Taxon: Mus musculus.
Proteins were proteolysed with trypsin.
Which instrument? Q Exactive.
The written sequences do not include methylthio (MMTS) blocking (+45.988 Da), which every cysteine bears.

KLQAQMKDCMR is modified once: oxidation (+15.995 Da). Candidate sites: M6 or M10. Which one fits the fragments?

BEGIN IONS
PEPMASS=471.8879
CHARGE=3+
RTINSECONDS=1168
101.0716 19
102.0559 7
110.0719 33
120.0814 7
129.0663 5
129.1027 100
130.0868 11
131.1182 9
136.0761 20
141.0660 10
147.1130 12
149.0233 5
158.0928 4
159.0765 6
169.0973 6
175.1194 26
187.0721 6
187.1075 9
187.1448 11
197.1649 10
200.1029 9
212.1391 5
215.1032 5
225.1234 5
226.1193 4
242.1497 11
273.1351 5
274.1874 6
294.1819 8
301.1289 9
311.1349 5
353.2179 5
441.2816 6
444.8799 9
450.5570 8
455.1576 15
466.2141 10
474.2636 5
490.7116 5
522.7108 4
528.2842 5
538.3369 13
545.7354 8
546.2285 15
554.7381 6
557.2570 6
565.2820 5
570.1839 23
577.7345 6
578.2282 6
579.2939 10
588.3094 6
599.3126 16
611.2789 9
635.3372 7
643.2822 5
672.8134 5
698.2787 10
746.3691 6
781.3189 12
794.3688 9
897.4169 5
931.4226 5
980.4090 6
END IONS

Localized to M6: KLQAQM[Oxidation]KDCMR. Modification at M6 explains y3 at 455.1576, y4 at 570.1839 and y5 at 698.2787; modification at M10 does not.

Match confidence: confident
Assigned peaks: 175.12 = y1, 455.16 = y3, 570.18 = y4, 698.28 = y5, 522.71 = y8++, 643.28 = y10++, 441.28 = b4, 158.09 = y1-NH3, 781.32 = y6-CH4SO, 980.41 = y8-CH4SO, 490.71 = y8-CH4SO++, 577.73 = y9-H2O++, 578.23 = y9-NH3++, 611.28 = y10-CH4SO++, 353.22 = b3-NH3, 212.14 = b4-H2O++, 450.56 = precursor-CH4SO+++, 466.21 = precursor-NH3+++, 101.07 = immonium Q